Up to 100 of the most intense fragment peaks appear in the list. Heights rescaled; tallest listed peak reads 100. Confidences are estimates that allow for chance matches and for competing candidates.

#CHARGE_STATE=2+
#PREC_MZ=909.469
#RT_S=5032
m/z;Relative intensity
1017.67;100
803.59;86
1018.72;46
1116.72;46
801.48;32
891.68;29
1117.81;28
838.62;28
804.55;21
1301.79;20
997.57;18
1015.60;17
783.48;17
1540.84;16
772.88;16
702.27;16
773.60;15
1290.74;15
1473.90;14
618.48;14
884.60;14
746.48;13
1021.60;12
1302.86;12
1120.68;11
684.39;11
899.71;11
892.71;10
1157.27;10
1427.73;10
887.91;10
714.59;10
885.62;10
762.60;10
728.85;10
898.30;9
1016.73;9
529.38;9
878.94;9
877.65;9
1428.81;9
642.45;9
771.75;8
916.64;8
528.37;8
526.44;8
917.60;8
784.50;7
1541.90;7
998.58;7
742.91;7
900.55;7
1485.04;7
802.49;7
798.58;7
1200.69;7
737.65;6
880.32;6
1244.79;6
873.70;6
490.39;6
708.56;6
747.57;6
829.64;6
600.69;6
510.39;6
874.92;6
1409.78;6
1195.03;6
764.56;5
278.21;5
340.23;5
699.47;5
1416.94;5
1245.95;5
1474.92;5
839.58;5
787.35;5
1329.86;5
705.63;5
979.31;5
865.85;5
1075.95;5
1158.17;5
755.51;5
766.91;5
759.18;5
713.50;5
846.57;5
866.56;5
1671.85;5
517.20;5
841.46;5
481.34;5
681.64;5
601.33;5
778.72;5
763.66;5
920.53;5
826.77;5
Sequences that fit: {"AAMAGDGQVTLGQQVIMK": "99%"}
PTMs: none | Chemical formula: C76H132N22O25S2 | Calculated monoisotopic mass: 1816.9175 Da | Backbone bonds with an ion: 15 of 17 | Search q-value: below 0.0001 | Source protein: ATP-dependent protease subunit HslV (hslV, A6QGF3) | Position in protein: 20-37 | Protein's organism: Staphylococcus aureus | Observed mass: 1816.923 Da | Order taken from the database: M3-A4
Labelled peaks:
y2	278.21
y4	490.39
b6	517.20
y5-NH3	601.33
y5	618.48
y12-H2O 2+	642.45
b8-H2O	684.39
b8	702.27
y14 2+	737.65
y6	746.48
y6 M+1	747.57
b9-H2O	783.48
b9	801.48
b9 M+1	802.49
y7	803.59
y7 M+1	804.55
y16 2+	838.62
y8	916.64
b11-H2O	997.57
b11	1015.60
b11 M+1	1016.73
y9	1017.67
y9 M+1	1018.72
y10	1116.72
y10 M+1	1117.81
b13	1200.69
y11	1244.79
y11 M+1	1245.95
y12	1301.79
y12 M+1	1302.86
b15-H2O	1409.78
y13	1416.94
b15	1427.73
b15 M+1	1428.81
y14	1473.90
y14 M+1	1474.92
b16	1540.84
b16 M+1	1541.90
b17	1671.85

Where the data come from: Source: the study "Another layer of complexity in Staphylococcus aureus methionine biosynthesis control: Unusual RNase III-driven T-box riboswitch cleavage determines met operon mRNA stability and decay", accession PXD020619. Organism(s): Staphylococcus aureus subsp. aureus str. Newman. Protease used: trypsin. Fragmentation technique: CID. Fragment m/z values are accurate only to about 0.5.